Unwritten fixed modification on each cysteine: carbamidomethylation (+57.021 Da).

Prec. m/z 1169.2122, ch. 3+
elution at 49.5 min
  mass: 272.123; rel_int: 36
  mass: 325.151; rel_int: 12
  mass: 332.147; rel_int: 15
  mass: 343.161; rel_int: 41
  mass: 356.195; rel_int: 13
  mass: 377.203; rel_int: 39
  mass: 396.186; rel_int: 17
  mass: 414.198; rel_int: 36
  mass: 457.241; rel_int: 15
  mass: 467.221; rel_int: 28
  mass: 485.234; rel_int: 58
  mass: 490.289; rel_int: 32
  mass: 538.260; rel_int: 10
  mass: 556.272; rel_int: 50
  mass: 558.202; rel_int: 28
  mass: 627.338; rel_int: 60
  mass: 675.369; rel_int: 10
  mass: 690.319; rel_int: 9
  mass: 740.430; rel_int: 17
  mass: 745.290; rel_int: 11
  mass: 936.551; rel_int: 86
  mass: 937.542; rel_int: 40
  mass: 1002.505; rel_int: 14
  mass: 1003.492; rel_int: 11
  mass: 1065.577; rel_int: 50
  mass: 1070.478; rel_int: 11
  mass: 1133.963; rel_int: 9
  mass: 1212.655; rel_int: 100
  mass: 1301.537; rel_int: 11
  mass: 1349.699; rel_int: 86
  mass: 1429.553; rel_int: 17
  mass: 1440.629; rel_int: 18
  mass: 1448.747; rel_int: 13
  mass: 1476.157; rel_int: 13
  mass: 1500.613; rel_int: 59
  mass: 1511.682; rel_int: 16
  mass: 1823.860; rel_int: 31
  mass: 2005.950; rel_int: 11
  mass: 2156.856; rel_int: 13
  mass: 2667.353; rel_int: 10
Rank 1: EAAAAAAAEKGEDDEAPESEDVHFEPVIHLTEK
Probability correct: 90%
Other contenders: none in contention
Elemental formula: C150H229N39O58 | Theoretical neutral mass: 3504.6169 Da | Precursor error: -0.6 ppm | Share of listed intensity explained: 71% | Backbone bonds with an ion: 14 of 32 | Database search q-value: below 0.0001 | Taxon: Sordaria macrospora | Observed mass: 3504.615 Da | Residues the ladder does not order: E1-A3, A8-A16, P17-V22, P26-V27, T31-K33
Assigned peaks:
ion	m/z
b3	272.123
b4-H2O	325.151
b4	343.161
y3	377.203
b5-H2O	396.186
b5	414.198
a6	457.241
b6-H2O	467.221
b6	485.234
y4	490.289
b7-H2O	538.260
b7	556.272
internal PESED	558.202
y5	627.338
y11²⁺	675.369
y6	740.430
y8	936.551
y17²⁺	1003.492
y9	1065.577
y10	1212.655
y11	1349.699

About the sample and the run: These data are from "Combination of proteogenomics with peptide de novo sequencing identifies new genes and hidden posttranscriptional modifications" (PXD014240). The sample was sourced from Sordaria macrospora. Conditions of this sample: strain: R19027 (wild type); genotype: wild type; genome: PRJNA391581; material: mycelium; time: 7 days; medium: BMM liquid medium; method: trypsin digestion, pH 8. Digestion enzyme: trypsin.